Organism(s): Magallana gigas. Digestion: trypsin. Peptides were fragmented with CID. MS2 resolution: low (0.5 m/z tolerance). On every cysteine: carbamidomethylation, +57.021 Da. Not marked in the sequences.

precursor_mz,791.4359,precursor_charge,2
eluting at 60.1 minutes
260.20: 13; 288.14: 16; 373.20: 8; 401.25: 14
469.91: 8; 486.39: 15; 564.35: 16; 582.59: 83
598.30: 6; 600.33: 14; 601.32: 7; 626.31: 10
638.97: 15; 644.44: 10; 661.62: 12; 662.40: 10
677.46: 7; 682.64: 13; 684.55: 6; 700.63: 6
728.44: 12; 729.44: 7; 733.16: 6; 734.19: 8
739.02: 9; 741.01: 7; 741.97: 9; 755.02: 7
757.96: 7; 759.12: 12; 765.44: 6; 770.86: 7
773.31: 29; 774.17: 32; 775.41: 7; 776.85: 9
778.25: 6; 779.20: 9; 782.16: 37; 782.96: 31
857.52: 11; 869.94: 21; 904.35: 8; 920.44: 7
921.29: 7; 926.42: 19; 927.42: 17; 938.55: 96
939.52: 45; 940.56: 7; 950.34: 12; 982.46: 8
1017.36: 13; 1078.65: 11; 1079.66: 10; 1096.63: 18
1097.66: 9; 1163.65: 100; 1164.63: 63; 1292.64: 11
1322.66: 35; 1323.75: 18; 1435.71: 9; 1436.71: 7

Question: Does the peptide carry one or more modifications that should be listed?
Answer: Negative.

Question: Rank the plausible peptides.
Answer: MSSLPQPIKNPEIK
Confidence in the match: confident, 99%

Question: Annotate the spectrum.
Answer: 260.20 = y2, 486.39 = y4, 600.33 = y5, 728.44 = y6, 938.55 = y8, 469.91 = y8²⁺, 1163.65 = y10, 582.59 = y10²⁺, 638.97 = y11²⁺, 682.64 = y12²⁺, 644.44 = b6, 982.46 = b9, 1096.63 = b10, 1322.66 = b12, 1435.71 = b13, 920.44 = y8-H2O, 288.14 = b3-H2O, 401.25 = b4-H2O, 626.31 = b6-H2O, 1078.65 = b10-H2O, 782.16 = p-H2O²⁺, 601.32 = y5 isotope, 729.44 = y6 isotope, 939.52 = y8 isotope, 1097.66 = b10 isotope, 1164.63 = y10 isotope, 1323.75 = b12 isotope, 1436.71 = b13 isotope

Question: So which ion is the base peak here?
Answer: m/z 1163.65 = y10; the last 10 residues (PQPIKNPEIK), charge 1+.

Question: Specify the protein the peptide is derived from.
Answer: aldehyde dehydrogenase (NAD(+)) (CGI_10012671, K1QNT7), residues 24 to 37.

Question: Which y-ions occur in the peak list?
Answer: y2, y4, y5, y6, y8, y10, y11 and y12.

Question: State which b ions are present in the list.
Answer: b6, b9, b10, b12 and b13.